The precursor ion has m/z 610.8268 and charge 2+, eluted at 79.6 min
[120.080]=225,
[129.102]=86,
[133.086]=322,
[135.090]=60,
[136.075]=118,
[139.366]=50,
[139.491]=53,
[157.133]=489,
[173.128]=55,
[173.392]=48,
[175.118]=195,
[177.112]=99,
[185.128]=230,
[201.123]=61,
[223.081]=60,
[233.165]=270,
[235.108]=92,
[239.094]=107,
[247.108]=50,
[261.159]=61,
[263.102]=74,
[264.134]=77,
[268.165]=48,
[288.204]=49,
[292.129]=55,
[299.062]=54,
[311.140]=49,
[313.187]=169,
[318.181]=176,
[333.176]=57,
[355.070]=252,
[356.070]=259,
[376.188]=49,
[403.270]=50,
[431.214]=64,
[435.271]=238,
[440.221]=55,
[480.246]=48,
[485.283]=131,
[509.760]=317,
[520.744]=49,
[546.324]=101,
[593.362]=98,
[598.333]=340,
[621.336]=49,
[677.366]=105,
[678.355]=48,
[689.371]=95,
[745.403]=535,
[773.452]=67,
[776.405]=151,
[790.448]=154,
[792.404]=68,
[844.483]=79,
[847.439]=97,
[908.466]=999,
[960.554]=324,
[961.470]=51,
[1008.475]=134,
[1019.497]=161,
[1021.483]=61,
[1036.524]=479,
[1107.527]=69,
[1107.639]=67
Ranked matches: {"ALQYFYFLR": 0.99}
Modified residues: none
Error: +0.1 ppm
Explained intensity: 51%
Bond coverage: 7 of 8
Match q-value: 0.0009
Neutral mass: 1219.639 Da
Peptide ends: one end was not made by the enzyme
What each peak is: 175.118 y1, 288.204 y2, 435.271 y3, 598.333 y4, 745.403 y5, 908.466 y6, 1036.524 y7, 185.128 b2, 313.187 b3, 1019.497 y7-NH3, 157.133 a2, 233.165 internal FL-CO, 261.159 internal FL, 264.134 internal QY-CO, 292.129 internal QY, 311.140 internal YF, 120.080 immonium F, 136.075 immonium Y

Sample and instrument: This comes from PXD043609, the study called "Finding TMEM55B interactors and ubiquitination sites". Organism(s): Homo sapiens. Digestion was done with trypsin. For these measurements the instrument was Orbitrap Fusion Lumos and fragmentation was done by HCD.